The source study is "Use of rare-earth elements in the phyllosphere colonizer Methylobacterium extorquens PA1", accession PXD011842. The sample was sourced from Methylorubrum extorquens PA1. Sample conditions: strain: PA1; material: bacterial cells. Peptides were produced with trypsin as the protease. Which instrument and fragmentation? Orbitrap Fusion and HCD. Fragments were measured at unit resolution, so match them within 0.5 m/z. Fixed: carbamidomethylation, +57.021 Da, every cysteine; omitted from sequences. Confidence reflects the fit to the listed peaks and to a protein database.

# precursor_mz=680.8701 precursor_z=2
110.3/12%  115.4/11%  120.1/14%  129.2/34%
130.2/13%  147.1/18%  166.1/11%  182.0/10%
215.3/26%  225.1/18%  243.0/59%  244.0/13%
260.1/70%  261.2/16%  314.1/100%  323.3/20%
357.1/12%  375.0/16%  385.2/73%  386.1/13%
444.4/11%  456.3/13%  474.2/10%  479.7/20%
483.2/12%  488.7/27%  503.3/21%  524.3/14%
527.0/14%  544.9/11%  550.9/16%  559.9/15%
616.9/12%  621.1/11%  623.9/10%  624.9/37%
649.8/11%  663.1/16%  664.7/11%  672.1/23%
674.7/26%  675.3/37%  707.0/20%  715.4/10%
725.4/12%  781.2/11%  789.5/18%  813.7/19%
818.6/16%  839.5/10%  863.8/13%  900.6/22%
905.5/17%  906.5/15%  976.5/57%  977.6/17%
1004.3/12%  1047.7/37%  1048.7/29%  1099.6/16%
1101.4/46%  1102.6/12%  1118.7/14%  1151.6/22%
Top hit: (fo)-TLAAASSLDKDLK
Estimated probability: 90%
Molecular formula: C58H101N15O22 | Share of listed intensity explained: 53% | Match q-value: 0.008 | Observed mass: 1359.726 Da | Stretches of unproven order: T1-L2, S6-D9
What each peak is:
110.3/12% [?]  115.4/11% [?]  120.1/14% [?]  129.2/34% [y_1-H2O]
130.2/13% [?]  147.1/18% [y_1]  166.1/11% [?]  182.0/10% [?]
215.3/26% [?]  225.1/18% [b_2-H2O]  243.0/59% [b_2]  244.0/13% [?]
260.1/70% [y_2]  261.2/16% [?]  314.1/100% [b_3]  323.3/20% [?]
357.1/12% [?]  375.0/16% [y_3]  385.2/73% [b_4]  386.1/13% [b_4 iso1]
444.4/11% [?]  456.3/13% [b_5]  474.2/10% [?]  479.7/20% [?]
483.2/12% [?]  488.7/27% [y_9 2+]  503.3/21% [y_4]  524.3/14% [y_10 2+]
527.0/14% [?]  544.9/11% [?]  550.9/16% [?]  559.9/15% [y_11 2+]
616.9/12% [?]  621.1/11% [?]  623.9/10% [?]  624.9/37% [?]
649.8/11% [?]  663.1/16% [?]  664.7/11% [?]  672.1/23% [prec-H2O 2+]
674.7/26% [?]  675.3/37% [?]  707.0/20% [?]  715.4/10% [a_8]
725.4/12% [?]  781.2/11% [?]  789.5/18% [?]  813.7/19% [?]
818.6/16% [?]  839.5/10% [?]  863.8/13% [?]  900.6/22% [?]
905.5/17% [y_8]  906.5/15% [?]  976.5/57% [y_9]  977.6/17% [y_9 iso1]
1004.3/12% [?]  1047.7/37% [y_10]  1048.7/29% [y_10 iso1]  1099.6/16% [?]
1101.4/46% [b_11]  1102.6/12% [b_11 iso1]  1118.7/14% [?]  1151.6/22% [?]